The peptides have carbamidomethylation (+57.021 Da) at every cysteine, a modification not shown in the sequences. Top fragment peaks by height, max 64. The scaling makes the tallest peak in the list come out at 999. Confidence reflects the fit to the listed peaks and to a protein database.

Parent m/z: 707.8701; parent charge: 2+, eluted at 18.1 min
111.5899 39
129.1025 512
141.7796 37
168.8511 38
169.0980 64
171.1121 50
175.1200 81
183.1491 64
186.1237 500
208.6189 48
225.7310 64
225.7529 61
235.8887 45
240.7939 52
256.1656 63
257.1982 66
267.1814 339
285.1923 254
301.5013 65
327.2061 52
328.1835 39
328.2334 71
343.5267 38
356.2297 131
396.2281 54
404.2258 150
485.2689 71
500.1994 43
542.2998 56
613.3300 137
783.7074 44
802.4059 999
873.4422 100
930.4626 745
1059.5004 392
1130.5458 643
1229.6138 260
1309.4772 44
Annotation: 802.4059 y8 | 930.4626 y10 | 1130.5458 y12 | 186.1237 b2 | 1059.5004 y11 | 267.1814 b3-H2O | 1229.6138 y13 | 285.1923 b3 | 404.2258 y4 | 613.3300 b7 | 356.2297 b4 | 873.4422 y9 | 175.1200 y1 | 485.2689 b5 | 328.2334 a4 | 257.1982 a3 | 169.0980 b2-NH3 | 171.1121 internal-VA
Candidates: {"GKVAEGAPTAEGTAR": 0.99}
Elemental formula: C58H99N19O22
Monoisotopic mass: 1413.7212 Da
Precursor mass error: +3.1 ppm
Explained intensity: 78%
Cleavages seen: 8 of 14
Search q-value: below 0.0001

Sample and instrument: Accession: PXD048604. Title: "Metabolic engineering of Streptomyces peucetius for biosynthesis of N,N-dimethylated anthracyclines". Species: Streptomyces peucetius subsp. caesius. Proteolytic enzyme: trypsin. Precursors were fragmented using HCD; instrument: Q Exactive HF.